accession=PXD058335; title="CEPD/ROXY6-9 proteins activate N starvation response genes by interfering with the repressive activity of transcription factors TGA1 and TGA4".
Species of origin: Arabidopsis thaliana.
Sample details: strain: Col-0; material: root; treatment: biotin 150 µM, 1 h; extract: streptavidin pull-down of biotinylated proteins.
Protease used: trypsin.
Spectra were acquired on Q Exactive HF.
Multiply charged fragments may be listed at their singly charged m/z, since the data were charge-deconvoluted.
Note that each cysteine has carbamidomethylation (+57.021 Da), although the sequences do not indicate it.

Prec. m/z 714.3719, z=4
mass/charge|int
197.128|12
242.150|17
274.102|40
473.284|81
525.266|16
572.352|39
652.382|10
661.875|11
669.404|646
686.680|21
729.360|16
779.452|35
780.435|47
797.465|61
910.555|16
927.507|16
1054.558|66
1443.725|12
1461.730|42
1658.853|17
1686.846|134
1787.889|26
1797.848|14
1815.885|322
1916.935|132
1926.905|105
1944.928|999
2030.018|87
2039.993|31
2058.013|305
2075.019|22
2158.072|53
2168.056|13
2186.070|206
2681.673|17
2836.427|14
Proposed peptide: [-17.0265]-QNHTYRPNRPLTPQEELQPVGQIR 90%
Molecular formula: C124H196N40O38 | Calculated mass: 2853.4634 Da | Intensity explained: 93% | Neutral mass: 2853.458 Da | Residues whose order the peaks leave open: Q1-T12, P13-Q14, G21-R24
Peak identities: 197.128 -> internal-PV, 242.150 -> internal-LQ, 473.284 -> y4, 572.352 -> y5, 652.382 -> y6-NH3, 669.404 -> y6, 686.680 -> b17+++, 729.360 -> b18+++, 780.435 -> y7-NH3, 797.465 -> y7, 910.555 -> y8, 1443.725 -> b12-H2O, 1461.730 -> b12, 1658.853 -> a14, 1686.846 -> b14, 1787.889 -> a15, 1815.885 -> b15, 1916.935 -> a16, 1926.905 -> b16-H2O, 1944.928 -> b16, 2030.018 -> a17, 2039.993 -> b17-H2O, 2058.013 -> b17, 2158.072 -> a18, 2168.056 -> b18-H2O, 2186.070 -> b18